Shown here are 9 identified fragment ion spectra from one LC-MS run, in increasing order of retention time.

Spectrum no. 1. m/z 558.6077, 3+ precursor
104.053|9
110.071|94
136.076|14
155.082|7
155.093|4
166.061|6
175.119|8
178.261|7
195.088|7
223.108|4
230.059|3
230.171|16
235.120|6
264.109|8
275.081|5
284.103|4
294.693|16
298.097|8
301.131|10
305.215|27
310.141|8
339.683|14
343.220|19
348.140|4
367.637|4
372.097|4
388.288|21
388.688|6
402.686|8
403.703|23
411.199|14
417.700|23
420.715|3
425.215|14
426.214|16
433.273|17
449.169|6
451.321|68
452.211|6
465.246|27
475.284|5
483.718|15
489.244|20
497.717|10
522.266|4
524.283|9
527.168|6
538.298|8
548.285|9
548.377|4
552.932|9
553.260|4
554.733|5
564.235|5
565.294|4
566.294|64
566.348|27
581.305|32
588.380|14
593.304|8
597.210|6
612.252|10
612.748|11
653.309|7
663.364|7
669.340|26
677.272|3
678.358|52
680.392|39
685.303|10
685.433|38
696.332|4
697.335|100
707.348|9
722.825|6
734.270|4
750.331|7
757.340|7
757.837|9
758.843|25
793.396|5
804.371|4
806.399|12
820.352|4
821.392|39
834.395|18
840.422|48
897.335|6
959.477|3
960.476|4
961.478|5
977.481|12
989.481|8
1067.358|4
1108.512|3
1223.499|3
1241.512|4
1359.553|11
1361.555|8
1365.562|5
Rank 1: [TMTpro]-C[Carbamidomethyl]TMHC[Carbamidomethyl]NDK[TMTpro] (confidence 99%)
Elemental formula: C55[13C]14H114N16[15N]4O21S3 | Monoisotopic mass: 1672.7981 Da | Error: +1.9 ppm | Neutral mass: 1672.801 Da
Annotation: 104.053 [imm M], 110.071 [imm H], 275.081 [internal-C[Carbamidomethyl]N], 298.097 [internal-HC[Carbamidomethyl]], 305.215 [cleaved tag], 417.700 [b4^2], 420.715 [y4^2], 451.321 [y1], 465.246 [b1], 489.244 [y5^2], 497.717 [b5^2], 527.168 [internal-HC[Carbamidomethyl]ND], 538.298 [a2], 548.285 [b2-18], 552.932 [p-17^3], 554.733 [b6^2], 566.294 [b2], 566.348 [y2], 612.252 [b7^2], 612.748 [b7^2 M+1], 663.364 [y3-17], 669.340 [a3], 680.392 [y3], 697.335 [b3], 806.399 [a4], 834.395 [b4], 840.422 [y4], 959.477 [y5-18], 960.476 [y5-18 M+1], 977.481 [y5], 1223.499 [b7]

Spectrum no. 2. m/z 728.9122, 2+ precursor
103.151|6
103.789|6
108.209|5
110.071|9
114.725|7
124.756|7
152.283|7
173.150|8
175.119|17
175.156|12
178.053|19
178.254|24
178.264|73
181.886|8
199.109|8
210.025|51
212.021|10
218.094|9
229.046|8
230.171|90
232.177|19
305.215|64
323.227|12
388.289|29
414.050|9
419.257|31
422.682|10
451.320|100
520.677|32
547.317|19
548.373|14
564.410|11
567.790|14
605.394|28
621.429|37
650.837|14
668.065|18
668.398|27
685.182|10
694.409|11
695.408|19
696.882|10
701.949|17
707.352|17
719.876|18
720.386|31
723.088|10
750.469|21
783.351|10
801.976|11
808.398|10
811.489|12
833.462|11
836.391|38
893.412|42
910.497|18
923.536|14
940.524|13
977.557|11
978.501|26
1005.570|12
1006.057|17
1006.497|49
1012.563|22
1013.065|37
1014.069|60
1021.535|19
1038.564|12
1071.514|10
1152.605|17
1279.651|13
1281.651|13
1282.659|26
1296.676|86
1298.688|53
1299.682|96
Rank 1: [TMTpro]-NQC[Carbamidomethyl]EGIK[TMTpro] (confidence 99%)
Elemental formula: C49[13C]14H107N13[15N]4O19S | Monoisotopic mass: 1455.8001 Da | Error: +6.7 ppm | Neutral mass: 1455.810 Da
Annotation: 305.215 [cleaved tag], 419.257 [b1], 451.320 [y1], 547.317 [b2], 564.410 [y2], 621.429 [y3], 707.352 [b3], 750.469 [y4], 808.398 [a4], 836.391 [b4], 893.412 [b5], 910.497 [y5], 978.501 [a6], 1006.497 [b6], 1021.535 [y6-17], 1038.564 [y6]

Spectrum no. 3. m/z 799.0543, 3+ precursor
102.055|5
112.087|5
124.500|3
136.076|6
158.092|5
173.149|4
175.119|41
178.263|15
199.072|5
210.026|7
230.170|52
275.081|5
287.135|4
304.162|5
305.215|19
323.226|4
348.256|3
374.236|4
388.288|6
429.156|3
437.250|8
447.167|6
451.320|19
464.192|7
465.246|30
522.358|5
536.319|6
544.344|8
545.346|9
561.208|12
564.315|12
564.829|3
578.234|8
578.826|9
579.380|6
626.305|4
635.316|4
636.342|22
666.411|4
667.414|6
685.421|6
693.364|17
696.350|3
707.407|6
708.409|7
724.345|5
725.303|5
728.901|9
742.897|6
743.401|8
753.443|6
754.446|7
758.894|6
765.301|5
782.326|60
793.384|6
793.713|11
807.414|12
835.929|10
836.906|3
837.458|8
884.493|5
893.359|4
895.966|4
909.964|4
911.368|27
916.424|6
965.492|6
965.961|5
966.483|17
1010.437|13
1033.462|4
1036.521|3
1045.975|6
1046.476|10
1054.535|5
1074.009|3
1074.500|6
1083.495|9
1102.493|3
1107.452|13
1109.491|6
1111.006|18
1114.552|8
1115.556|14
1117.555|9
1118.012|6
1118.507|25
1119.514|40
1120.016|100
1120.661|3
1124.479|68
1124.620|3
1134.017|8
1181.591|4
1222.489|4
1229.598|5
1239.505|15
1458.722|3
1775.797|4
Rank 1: [TMTpro]-C[Carbamidomethyl]VC[Carbamidomethyl]K[TMTpro]DNVEGFNC[Carbamidomethyl]ER (confidence 99%)
Elemental formula: C86[13C]14H161N25[15N]4O32S3 | Monoisotopic mass: 2394.1376 Da | Error: +1.5 ppm | Neutral mass: 2394.141 Da
Annotation: 102.055 [imm E], 112.087 [imm R-17], 158.092 [y1-17], 175.119 [y1], 275.081 [internal-NC[Carbamidomethyl]], 287.135 [y2-17], 304.162 [y2], 305.215 [cleaved tag], 437.250 [a1], 447.167 [y3-17], 464.192 [y3], 465.246 [b1], 536.319 [a2], 561.208 [y4-17], 564.315 [b2], 578.234 [y4], 578.826 [b4^2], 636.342 [b5^2], 693.364 [b6^2], 696.350 [a3], 724.345 [b3], 725.303 [y5], 742.897 [b7^2], 743.401 [b7^2 M+1], 765.301 [y6-17], 782.326 [y6], 793.384 [p-17^3], 793.713 [p-17^3 M+1], 807.414 [b8^2], 835.929 [b9^2], 893.359 [y7-18], 911.368 [y7], 916.424 [y12^2], 965.961 [y13^2], 966.483 [b11^2], 1010.437 [y8], 1107.452 [y9-17], 1124.479 [y9], 1222.489 [y10-17], 1239.505 [y10]

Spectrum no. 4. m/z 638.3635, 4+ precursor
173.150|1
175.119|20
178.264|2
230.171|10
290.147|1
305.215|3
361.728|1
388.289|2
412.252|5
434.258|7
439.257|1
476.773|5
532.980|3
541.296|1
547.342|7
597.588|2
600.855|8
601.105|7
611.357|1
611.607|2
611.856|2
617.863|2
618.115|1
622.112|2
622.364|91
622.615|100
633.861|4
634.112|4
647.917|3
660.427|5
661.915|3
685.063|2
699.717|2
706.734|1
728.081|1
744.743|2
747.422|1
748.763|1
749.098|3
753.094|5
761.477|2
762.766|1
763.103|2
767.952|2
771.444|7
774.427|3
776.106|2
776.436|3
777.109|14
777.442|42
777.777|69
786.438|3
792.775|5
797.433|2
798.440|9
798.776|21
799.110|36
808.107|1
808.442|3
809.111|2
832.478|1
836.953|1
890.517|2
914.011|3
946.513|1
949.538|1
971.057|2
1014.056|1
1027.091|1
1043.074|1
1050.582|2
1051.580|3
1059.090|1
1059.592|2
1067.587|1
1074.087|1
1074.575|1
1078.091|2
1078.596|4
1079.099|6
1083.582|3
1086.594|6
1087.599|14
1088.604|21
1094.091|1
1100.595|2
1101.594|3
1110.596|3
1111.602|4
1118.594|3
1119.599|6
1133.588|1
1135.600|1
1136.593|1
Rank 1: [TMTpro]-ELITEK[TMTpro]M[Oxidation]EETK[TMTpro]DR (confidence 90%)
Elemental formula: C91[13C]21H191N21[15N]6O36S | Monoisotopic mass: 2549.4192 Da | Error: +2.2 ppm | Neutral mass: 2549.425 Da
Annotation: 175.119 [y1], 290.147 [y2], 305.215 [cleaved tag], 361.728 [y3^2], 412.252 [y4^2], 434.258 [b1], 476.773 [y5^2], 541.296 [y6^2], 547.342 [b2], 622.364 [p-64^4], 622.615 [p-64^4 M+1], 633.861 [p-18^4], 634.112 [p-17^4], 660.427 [b3], 661.915 [b6^2], 761.477 [b4], 792.775 [b12^3], 890.517 [b5], 1027.091 [y12-64^2], 1050.582 [y12-17^2], 1059.090 [y12^2], 1059.592 [y12^2 M+1]

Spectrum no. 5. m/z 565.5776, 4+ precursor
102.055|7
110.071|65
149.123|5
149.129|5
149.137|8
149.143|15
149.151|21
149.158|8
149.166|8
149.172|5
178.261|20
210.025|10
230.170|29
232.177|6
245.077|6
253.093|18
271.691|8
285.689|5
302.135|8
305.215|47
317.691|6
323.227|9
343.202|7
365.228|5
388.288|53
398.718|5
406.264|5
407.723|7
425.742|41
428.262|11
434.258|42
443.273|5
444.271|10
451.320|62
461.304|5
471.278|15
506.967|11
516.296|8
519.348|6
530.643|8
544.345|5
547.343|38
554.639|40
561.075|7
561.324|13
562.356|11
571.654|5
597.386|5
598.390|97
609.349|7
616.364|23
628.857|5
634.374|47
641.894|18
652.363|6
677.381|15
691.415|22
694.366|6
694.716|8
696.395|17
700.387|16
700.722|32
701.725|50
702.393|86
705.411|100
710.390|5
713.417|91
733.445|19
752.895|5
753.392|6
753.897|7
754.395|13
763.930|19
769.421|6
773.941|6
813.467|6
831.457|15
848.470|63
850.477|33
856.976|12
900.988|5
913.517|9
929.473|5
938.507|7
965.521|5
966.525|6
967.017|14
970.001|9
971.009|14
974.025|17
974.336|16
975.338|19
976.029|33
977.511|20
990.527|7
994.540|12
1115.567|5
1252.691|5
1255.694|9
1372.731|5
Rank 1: [TMTpro]-EISVDEK[TMTpro]HDFK[TMTpro] (confidence 99%)
Elemental formula: C83[13C]21H166N18[15N]6O30 | Monoisotopic mass: 2258.2728 Da | Error: +3.7 ppm | Neutral mass: 2258.281 Da
Annotation: 102.055 [imm E], 110.071 [imm H], 245.077 [internal-DE], 253.093 [internal-HD], 302.135 [internal-SVD], 305.215 [cleaved tag], 406.264 [a1], 425.742 [y4^2], 428.262 [y5^3], 434.258 [b1], 451.320 [y1], 471.278 [y6^3], 516.296 [b8^3], 519.348 [a2], 544.345 [internal-EK[TMTpro]-18], 547.343 [b2], 554.639 [b9^3], 561.075 [p-18^4], 561.324 [p-17^4], 562.356 [internal-EK[TMTpro]], 571.654 [y9^3], 598.390 [y2], 609.349 [y10^3], 616.364 [b3-18], 634.374 [b3], 641.894 [y5^2], 677.381 [internal-DEK[TMTpro]], 696.395 [y3-17], 705.411 [b7^2], 713.417 [y3], 733.445 [b4], 763.930 [y7^2], 773.941 [b8^2], 813.467 [y8^2], 831.457 [b9^2], 848.470 [b5], 850.477 [y4], 856.976 [y9^2], 913.517 [y10^2], 977.511 [b6]

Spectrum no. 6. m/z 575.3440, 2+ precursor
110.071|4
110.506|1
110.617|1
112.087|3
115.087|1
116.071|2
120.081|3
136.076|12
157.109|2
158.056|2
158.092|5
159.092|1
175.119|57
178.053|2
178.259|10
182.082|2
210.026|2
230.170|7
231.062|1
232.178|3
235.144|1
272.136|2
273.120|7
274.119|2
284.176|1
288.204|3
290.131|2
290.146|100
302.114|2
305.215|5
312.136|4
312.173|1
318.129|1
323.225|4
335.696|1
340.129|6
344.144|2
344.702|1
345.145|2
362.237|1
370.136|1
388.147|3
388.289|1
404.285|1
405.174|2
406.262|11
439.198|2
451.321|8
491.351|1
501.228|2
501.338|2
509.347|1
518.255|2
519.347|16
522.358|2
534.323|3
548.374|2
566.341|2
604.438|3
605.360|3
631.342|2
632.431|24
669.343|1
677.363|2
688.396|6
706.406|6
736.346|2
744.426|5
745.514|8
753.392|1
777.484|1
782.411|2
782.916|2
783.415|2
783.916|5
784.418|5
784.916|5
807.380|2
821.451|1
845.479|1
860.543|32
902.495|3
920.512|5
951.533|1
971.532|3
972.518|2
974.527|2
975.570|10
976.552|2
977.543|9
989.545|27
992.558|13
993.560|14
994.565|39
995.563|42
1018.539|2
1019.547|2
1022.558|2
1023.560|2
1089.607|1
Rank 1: [TMTpro]-TLIIDDR (confidence 99%)
Elemental formula: C44[13C]7H89N11[15N]2O16 | Monoisotopic mass: 1148.6726 Da | Error: +0.8 ppm | Neutral mass: 1148.673 Da
Annotation: 112.087 [imm R-17], 157.109 [y1-18], 158.092 [y1-17], 175.119 [y1], 231.062 [internal-DD], 272.136 [y2-18], 273.120 [y2-17], 290.146 [y2], 305.215 [cleaved tag], 344.144 [internal-IDD], 388.147 [y3-17], 405.174 [y3], 406.262 [b1], 491.351 [a2], 501.228 [y4-17], 501.338 [b2-18], 518.255 [y4], 519.347 [b2], 566.341 [p-18^2], 604.438 [a3], 631.342 [y5], 632.431 [b3], 744.426 [y6], 745.514 [b4], 860.543 [b5], 975.570 [b6]

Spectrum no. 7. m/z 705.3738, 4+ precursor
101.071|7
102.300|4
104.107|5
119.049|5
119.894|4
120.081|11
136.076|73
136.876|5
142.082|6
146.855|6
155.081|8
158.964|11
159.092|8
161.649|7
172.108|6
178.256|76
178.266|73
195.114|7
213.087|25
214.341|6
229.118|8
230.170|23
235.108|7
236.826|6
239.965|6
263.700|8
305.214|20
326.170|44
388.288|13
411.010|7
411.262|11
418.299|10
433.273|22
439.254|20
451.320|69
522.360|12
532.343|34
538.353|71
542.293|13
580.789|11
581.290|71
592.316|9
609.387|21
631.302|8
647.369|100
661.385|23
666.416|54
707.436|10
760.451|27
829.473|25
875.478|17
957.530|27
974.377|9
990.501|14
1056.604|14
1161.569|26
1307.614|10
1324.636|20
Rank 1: [TMTpro]-GAVDIDDNGYPDLIVGAYGASK[TMTpro] (confidence 99%)
Elemental formula: C113[13C]14H198N26[15N]4O41 | Monoisotopic mass: 2817.4682 Da | Error: -0.7 ppm | Neutral mass: 2817.466 Da
Annotation: 136.076 [imm Y], 213.087 [internal-PD], 229.118 [internal-DI], 235.108 [internal-AY], 305.214 [cleaved tag], 326.170 [internal-PDL], 433.273 [b2], 439.254 [internal-PDLI], 451.320 [y1], 532.343 [b3], 538.353 [y2], 609.387 [y3], 647.369 [b4], 666.416 [y4], 760.451 [b5], 829.473 [y5], 875.478 [b6], 957.530 [y7], 990.501 [b7], 1056.604 [y8], 1161.569 [b9], 1307.614 [b10-17], 1324.636 [b10]

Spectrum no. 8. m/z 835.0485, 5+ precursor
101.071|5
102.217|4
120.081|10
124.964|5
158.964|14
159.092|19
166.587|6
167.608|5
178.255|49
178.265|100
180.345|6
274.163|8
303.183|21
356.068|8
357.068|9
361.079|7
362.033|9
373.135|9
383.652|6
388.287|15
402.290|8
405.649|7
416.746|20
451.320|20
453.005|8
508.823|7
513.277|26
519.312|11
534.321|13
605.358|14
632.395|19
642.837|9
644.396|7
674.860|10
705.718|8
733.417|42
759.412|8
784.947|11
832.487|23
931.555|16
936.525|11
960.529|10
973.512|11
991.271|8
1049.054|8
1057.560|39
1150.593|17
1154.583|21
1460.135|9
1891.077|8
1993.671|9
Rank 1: [TMTpro]-TAGAQVVLTDQELQLWPSDLDK[TMTpro]PSASEGLPPGSR (confidence 90%)
Elemental formula: C171[13C]14H298N44[15N]4O60 | Monoisotopic mass: 4170.2094 Da | Error: -0.8 ppm | Neutral mass: 4170.206 Da
Annotation: 101.071 [imm Q], 159.092 [imm W], 373.135 [internal-DQE], 513.277 [y5], 534.321 [b3], 605.358 [b4], 733.417 [b5], 784.947 [y13-18^2], 832.487 [b6], 931.555 [b7], 960.529 [internal-PSDLDK[TMTpro]], 1049.054 [y18-17^2], 1057.560 [y18^2], 1150.593 [y19^2], 1154.583 [y12]

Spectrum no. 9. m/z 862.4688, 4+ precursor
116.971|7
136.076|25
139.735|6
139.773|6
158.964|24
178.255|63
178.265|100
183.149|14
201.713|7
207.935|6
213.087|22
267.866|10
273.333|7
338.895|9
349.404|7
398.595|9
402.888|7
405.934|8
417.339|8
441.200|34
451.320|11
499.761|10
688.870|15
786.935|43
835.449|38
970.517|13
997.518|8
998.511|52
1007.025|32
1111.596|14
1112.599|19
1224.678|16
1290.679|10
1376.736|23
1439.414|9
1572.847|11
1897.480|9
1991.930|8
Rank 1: [TMTpro]-LSADSGYIIPLPDIDPVPEEEDLGK[TMTpro]R (confidence 90%)
Elemental formula: C142[13C]14H250N32[15N]4O50 | Monoisotopic mass: 3445.8478 Da | Error: -0.5 ppm | Neutral mass: 3445.846 Da
Annotation: 136.076 [imm Y], 441.200 [internal-PDID], 688.870 [y9^2], 786.935 [y11^2], 835.449 [b6], 970.517 [a7], 998.511 [b7], 1007.025 [y15^2], 1111.596 [b8], 1112.599 [b8 M+1], 1224.678 [b9], 1376.736 [y9], 1572.847 [y11]

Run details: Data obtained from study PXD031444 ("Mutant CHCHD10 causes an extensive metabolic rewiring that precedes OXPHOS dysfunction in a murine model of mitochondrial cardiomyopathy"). The biological source of the sample is Mus musculus. Experimental condition: material: heart. The enzyme used for digestion was trypsin. Spectra were acquired by HCD fragmentation; the instrument was Orbitrap Fusion Lumos.